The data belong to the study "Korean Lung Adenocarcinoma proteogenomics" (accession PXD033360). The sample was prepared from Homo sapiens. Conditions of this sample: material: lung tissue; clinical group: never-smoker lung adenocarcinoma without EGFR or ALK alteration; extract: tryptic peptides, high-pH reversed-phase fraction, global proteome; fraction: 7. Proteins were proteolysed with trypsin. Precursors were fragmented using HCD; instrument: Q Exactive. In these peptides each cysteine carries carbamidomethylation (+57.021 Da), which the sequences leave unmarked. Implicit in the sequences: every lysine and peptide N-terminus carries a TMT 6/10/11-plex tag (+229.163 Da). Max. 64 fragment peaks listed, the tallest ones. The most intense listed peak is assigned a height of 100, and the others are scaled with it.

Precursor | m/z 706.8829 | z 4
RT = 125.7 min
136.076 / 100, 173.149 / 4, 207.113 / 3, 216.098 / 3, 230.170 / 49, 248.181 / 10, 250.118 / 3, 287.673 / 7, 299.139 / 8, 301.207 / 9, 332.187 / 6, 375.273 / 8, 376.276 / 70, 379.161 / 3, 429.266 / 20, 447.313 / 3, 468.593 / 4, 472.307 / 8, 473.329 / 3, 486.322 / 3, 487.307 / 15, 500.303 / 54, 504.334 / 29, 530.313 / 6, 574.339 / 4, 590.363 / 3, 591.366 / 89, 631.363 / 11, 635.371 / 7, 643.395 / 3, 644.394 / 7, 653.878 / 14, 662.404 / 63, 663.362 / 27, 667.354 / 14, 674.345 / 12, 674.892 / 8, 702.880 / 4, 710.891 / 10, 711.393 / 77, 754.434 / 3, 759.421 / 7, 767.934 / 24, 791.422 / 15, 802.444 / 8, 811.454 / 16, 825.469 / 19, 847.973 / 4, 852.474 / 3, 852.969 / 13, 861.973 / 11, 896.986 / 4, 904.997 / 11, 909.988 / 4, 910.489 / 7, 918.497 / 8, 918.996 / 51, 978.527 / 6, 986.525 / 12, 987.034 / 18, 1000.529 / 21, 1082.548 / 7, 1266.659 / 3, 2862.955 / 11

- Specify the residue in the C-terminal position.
  K = lysine.

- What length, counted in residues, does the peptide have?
  Length: 19 residues.

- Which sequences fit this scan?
  AQAYQTGKDISTNYYASQK (prob. 99%)

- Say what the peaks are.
  376.276 -> y1+, 504.334 -> y2+, 591.366 -> y3+, 662.404 -> y4+, 825.469 -> y5+, 301.207 -> b1+, 429.266 -> b2+, 500.303 -> b3+, 663.362 -> b4+, 791.422 -> b5+, 653.878 -> b8++, 711.393 -> b9++, 767.934 -> b10++, 811.454 -> b11++, 861.973 -> b12++, 918.996 -> b13++, 1000.529 -> b14++, 486.322 -> y2-H2O+, 487.307 -> y2-NH3+, 574.339 -> y3-NH3+, 287.673 -> y3-NH3++, 644.394 -> y4-H2O+, 702.880 -> b9-NH3++, 759.421 -> b10-NH3++, 802.444 -> b11-H2O++, 852.969 -> b12-H2O++, 909.988 -> b13-H2O++, 910.489 -> b13-NH3++, 472.307 -> a3+, 635.371 -> a4+, 216.098 -> int(TN), 379.161 -> int(TNY), 530.313 -> int(GKD), 631.363 -> int(TGKD), 643.395 -> int(GKDI), 136.076 -> immonium Y, 230.170 -> whole tag

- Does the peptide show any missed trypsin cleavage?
  Yes, 1; the enzyme did not cut after K8.

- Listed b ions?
  b1, b2, b3, b4, b5, b8, b9, b10, b11, b12, b13 and b14.

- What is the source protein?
  Endoplasmin (HSP90B1, P14625), residues 664 to 682.

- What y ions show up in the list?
  y1, y2, y3, y4 and y5.